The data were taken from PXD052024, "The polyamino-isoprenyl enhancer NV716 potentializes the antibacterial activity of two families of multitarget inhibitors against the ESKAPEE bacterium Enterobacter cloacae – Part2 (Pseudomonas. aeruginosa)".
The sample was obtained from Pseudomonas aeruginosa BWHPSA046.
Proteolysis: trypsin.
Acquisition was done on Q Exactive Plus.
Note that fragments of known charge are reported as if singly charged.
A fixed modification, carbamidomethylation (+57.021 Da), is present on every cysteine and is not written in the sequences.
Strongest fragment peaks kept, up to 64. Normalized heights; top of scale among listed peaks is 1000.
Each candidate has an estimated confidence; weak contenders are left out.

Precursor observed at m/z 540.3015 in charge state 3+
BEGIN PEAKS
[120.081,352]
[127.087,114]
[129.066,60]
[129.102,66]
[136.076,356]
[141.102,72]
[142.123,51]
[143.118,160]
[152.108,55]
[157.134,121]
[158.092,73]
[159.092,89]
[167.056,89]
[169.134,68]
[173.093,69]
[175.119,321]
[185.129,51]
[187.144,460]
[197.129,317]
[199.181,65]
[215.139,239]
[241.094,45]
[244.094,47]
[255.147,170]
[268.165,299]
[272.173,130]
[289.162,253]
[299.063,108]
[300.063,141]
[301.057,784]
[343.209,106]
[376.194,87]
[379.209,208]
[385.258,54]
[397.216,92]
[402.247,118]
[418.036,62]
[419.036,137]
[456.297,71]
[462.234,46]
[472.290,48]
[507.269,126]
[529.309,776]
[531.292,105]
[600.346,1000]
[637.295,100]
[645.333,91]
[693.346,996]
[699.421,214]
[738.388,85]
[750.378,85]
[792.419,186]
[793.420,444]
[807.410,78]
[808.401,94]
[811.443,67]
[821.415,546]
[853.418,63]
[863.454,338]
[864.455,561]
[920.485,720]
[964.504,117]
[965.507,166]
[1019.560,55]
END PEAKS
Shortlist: {"LAGEHELAVVAGSLPR": 0.99}
PTMs: none; Molecular formula: C71H119N21O22; Monoisotopic mass: 1617.8839 Da; Cleavages seen: 11 of 15; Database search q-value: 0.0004
Fragment assignments: 157.134: a2, 158.092: y1-NH3, 175.119: y1, 185.129: b2, 255.147: y2-NH3, 272.173: y2, 385.258: y3, 472.290: y4, 529.309: y5, 600.346: y6, 637.295: b6, 699.421: y7, 750.378: b7, 793.420: a8, 821.415: b8, 920.485: b9, 1019.560: b10